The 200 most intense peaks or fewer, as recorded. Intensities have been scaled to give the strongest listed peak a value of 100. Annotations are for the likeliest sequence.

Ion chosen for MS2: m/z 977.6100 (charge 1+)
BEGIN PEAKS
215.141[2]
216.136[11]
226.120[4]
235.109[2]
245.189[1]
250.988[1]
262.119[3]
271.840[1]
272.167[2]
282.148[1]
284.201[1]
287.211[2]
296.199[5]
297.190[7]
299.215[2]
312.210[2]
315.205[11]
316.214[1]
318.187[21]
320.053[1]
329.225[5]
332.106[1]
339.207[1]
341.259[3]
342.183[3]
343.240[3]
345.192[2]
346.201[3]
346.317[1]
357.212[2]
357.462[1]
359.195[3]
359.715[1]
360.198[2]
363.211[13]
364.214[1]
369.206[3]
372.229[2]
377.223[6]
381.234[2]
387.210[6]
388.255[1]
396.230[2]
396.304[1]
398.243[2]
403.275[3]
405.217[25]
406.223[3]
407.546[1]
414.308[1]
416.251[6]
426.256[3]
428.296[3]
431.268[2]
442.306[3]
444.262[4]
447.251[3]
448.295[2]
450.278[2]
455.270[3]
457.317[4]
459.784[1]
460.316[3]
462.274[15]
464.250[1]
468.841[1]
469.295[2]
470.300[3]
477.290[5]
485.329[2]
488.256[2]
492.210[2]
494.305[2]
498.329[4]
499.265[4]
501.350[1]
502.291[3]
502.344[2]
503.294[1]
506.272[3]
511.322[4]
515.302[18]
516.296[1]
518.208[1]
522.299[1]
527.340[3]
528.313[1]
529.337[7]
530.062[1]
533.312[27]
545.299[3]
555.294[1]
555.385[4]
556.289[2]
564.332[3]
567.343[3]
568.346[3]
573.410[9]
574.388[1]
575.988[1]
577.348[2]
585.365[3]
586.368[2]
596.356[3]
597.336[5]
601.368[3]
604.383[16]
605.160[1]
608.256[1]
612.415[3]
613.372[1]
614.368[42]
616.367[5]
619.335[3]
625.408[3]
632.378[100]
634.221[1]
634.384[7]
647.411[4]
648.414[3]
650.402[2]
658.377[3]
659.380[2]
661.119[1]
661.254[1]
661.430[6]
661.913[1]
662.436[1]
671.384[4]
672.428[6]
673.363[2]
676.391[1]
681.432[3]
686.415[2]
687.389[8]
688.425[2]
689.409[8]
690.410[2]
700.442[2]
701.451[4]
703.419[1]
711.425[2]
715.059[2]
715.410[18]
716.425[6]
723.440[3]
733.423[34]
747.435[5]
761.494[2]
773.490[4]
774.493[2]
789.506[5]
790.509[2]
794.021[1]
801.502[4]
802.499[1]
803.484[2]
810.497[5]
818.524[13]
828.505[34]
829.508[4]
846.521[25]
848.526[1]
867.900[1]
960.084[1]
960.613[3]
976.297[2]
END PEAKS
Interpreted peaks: 245.19: y2 +LI; 573.41: y5 +KVT; 318.19: b3 +GLF; 405.22: b4 +S; 533.31: b5 +K; 632.38: b6 +V; 733.42: b7 +T; 846.52: b8 +L; 555.39: y5-18; 789.51: y7-18; 387.21: b4-18; 515.30: b5-18; 516.30: b5-17; 614.37: b6-18; 715.41: b7-18; 716.43: b7-17; 828.51: b8-18; 377.22: a4; 604.38: a6; 818.52: a8; 960.61: precursor-17; 215.14: internal TL; 216.14: internal SK; 235.11: internal FS; 297.19: internal SKV-18; 315.21: internal SKV; 329.23: internal KVT; 345.19: internal FSK-18; 363.21: internal FSK; 416.25: internal SKVT; 442.31: internal KVTL; 462.27: internal FSKV; 316.21: internal SKV M+1; 364.21: internal FSK M+1; 406.22: b4 M+1; 790.51: y7-18 M+1; 829.51: b8-18 M+1
Putative peptide: GLFSKVTLI (very high)
Modified residues: none
Molecular formula: C47H80N10O12
Matched intensity: 61%
Backbone bonds with an ion: 6 of 8
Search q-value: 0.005
Source protein: Protein HTATIP2 (HTATIP2, Q9BUP3)
Protein's organism: Homo sapiens
Measured neutral mass: 976.603 Da

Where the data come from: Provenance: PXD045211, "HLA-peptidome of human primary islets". The sample originates from Homo sapiens. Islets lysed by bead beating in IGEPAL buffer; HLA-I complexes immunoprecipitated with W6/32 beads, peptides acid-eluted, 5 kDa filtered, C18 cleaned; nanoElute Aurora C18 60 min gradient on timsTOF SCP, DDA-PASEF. Sample details: material: pancreatic islets; clinical group: non-diabetic donor; treatment: none (untreated); extract: HLA class I-bound peptides (W6/32 immunoprecipitation). The peptides were measured without protease digestion. Instrument: timsTOF SCP.